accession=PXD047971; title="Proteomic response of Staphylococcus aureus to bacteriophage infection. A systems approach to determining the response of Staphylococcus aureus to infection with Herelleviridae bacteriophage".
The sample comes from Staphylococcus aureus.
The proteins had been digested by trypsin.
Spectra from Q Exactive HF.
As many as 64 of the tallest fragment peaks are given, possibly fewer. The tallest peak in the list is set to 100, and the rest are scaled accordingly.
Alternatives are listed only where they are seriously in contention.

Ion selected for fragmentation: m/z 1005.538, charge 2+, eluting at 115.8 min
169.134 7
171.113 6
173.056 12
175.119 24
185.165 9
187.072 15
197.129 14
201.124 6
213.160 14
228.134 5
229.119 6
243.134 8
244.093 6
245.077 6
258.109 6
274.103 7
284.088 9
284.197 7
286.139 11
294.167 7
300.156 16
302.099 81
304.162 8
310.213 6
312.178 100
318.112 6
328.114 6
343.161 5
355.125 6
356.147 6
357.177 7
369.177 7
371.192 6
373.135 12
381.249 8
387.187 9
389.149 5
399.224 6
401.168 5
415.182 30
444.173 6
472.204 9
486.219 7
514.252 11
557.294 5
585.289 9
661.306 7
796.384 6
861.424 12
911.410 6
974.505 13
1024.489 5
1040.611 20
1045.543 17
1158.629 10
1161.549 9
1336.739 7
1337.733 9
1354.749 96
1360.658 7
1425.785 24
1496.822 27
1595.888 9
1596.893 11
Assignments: 175.119 (y1), 312.178 (y2), 661.306 (y5), 861.424 (y7), 974.505 (y8), 1045.543 (y9), 1158.629 (y10), 1354.749 (y12), 1425.785 (y13), 1496.822 (y14), 1595.888 (y15), 173.056 (b2), 302.099 (b3), 415.182 (b4), 514.252 (b5), 585.289 (b6), 294.167 (y2-H2O), 1336.739 (y12-H2O), 1337.733 (y12-NH3), 284.088 (b3-H2O), 274.103 (a3), 387.187 (a4), 557.294 (a6), 169.134 (int PV-CO), 171.113 (int VA), 185.165 (int IV-CO), 187.072 (int GE), 197.129 (int PV), 201.124 (int LS), 213.160 (int IV), 243.134 (int EI), 284.197 (int IVA), 300.156 (int GEI), 310.213 (int PVL), 381.249 (int APVL), 399.224 (int GEIV), 1596.893 (y15 M+1)
Best candidate: DGEIVAAPVLALSLSFDHR
Confidence: very strong, 99%
Other candidates: none
Mods: none | Formula: C90H144N24O28 | Explained intensity: 78% | Order taken from the database: D1-G2, P8-V9, S13-L14, S15-D17